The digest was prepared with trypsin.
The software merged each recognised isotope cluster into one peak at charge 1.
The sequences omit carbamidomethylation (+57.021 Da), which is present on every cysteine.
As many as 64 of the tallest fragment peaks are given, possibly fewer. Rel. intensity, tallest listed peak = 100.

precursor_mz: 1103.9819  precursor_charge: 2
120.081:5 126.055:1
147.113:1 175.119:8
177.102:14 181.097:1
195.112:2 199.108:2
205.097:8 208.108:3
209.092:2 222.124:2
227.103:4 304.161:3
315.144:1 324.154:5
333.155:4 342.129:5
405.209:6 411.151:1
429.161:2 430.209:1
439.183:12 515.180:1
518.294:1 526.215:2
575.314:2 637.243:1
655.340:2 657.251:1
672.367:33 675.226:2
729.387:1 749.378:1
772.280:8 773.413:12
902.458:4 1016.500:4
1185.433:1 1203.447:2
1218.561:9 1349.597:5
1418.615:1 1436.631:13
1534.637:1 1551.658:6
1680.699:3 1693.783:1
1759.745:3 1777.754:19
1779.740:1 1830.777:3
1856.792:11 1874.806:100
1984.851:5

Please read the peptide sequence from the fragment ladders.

The precursor at m/z 1103.9819, charge 2+, has a neutral mass of 2205.949 Da.

Series: y; read from: C-terminus; start: water plus a proton (19.018):
y1 175.119: +156.101 = R
y2 304.161: +129.042 = E
y3 405.209: +101.048 = T
y4 518.294: +113.085 = L/I
y5 575.314: +57.020 = G
y6 672.367: +97.053 = P
y7 773.413: +101.046 = T
y8 902.458: +129.045 = E
y9 1016.500: +114.042 = N
y11 1218.561: +202.061 = a gap (could be A + M, or D + S, in either order)
y12 1349.597: +131.036 = M
y13 1436.631: +87.034 = S
y14 1551.658: +115.027 = D
y15 1680.699: +129.041 = E
y16 1777.754: +97.055 = P
y17 1874.806: +97.052 = P
Taking the last y ion from MH+ leaves 332.15 = an unresolved gap

b series, N-terminal end first, starting from the mass of a proton (1.007):
b2 205.097: +204.090 = a gap (could be F + G, in either order)
b3 333.155: +128.058 = Q
b4 430.209: +97.054 = P

Putting the steps together: [204.090 Da]QPPEDSM[202.061 Da]NETPGLTER. This is not a full sequence. Leu and Ile weigh the same, so both are written L.

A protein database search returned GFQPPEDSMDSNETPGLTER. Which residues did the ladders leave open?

GF accounts for the 204.090 gap (calc. 204.090).
DS accounts for the 202.061 gap (calc. 202.059).
The whole peptide comes to 2205.948 Da, against 2205.949 measured.

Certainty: 0.99
Peak labels:
- 175.119: y1
- 304.161: y2
- 405.209: y3
- 518.294: y4
- 575.314: y5
- 672.367: y6
- 773.413: y7
- 902.458: y8
- 1016.500: y9
- 1218.561: y11
- 1349.597: y12
- 1436.631: y13
- 1551.658: y14
- 1680.699: y15
- 1777.754: y16
- 1874.806: y17
- 205.097: b2
- 333.155: b3
- 430.209: b4
- 655.340: y6-NH3
- 1418.615: y13-H2O
- 1534.637: y14-NH3
- 1759.745: y16-H2O
- 1856.792: y17-H2O
- 1984.851: y18-H2O
- 315.144: b3-H2O
- 177.102: a2
- 181.097: int. TP-H2O
- 195.112: int. PP
- 199.108: int. TP
- 209.092: int. PE-H2O
- 227.103: int. PE
- 324.154: int. PPE
- 342.129: int. PED
- 429.161: int. PEDS
- 439.183: int. PPED
- 526.215: int. PPEDS
- 657.251: int. PPEDSM
- 675.226: int. PEDSMD
- 120.081: Imm-F